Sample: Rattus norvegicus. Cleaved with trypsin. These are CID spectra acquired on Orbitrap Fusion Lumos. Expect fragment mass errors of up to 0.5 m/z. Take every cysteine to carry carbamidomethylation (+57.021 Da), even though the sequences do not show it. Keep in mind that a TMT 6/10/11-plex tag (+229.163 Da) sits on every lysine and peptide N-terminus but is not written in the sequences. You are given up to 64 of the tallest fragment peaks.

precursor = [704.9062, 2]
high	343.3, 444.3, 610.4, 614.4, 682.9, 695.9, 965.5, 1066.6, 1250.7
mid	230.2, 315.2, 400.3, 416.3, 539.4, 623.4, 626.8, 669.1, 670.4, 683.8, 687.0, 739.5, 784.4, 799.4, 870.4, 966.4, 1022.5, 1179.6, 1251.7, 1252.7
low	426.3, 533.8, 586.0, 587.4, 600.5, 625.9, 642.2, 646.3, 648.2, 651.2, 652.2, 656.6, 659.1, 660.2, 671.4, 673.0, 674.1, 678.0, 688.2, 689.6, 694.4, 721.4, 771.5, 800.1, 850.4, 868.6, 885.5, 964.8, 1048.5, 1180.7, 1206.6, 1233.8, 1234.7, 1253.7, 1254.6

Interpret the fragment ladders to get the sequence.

The precursor sits at m/z 704.9062 with charge 2+, so the neutral mass is 1407.798 Da.

y ions in order from the C-terminus, measured from water plus a proton (19.018):
y2 539.4: +520.4 = possibly K(+229.16) + Y
y3 610.4: +71.0 = A
y4 739.5: +129.1 = E
y5 868.6: +129.1 = E
y6 965.5: +96.9 = P
y7 1066.6: +101.1 = T
MH+ minus the last y ion: 342.2 = L/I with the terminal +229.16

The b series is read from the N-terminus and starts from a proton (1.007):
b1 343.3: +342.3 = L/I with the terminal +229.16
b2 444.3: +101.0 = T
b4 670.4: +226.1 = possibly E + P, or L/I + L/I
b5 799.4: +129.0 = E
b6 870.4: +71.0 = A
From the final b ion to the whole peptide (MH+ minus water): 520.4 = possibly K(+229.16) + Y

Reading, N- to C-terminus: LTPEEA<520.4> (unresolved stretches are given as masses). Mass does not tell L from I, so L stands for either.

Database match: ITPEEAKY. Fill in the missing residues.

Gap 520.4 -> K(+229.16)Y (520.321)
Whole peptide: calculated 1407.802 Da, measured 1407.798.

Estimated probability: 99%
Ions assigned: 315.2 = a1, 343.3 = b1, 416.3 = a2, 426.3 = b2-H2O, 444.3 = b2, 533.8 = y7^2, 539.4 = y2, 610.4 = y3, 614.4 = b7^2, 670.4 = b4, 671.4 = b4+i, 695.9 = precursor-H2O^2, 721.4 = y4-H2O, 739.5 = y4, 771.5 = a5, 799.4 = b5, 850.4 = y5-H2O, 868.6 = y5, 870.4 = b6, 965.5 = y6, 966.4 = y6+i, 1048.5 = y7-H2O, 1066.6 = y7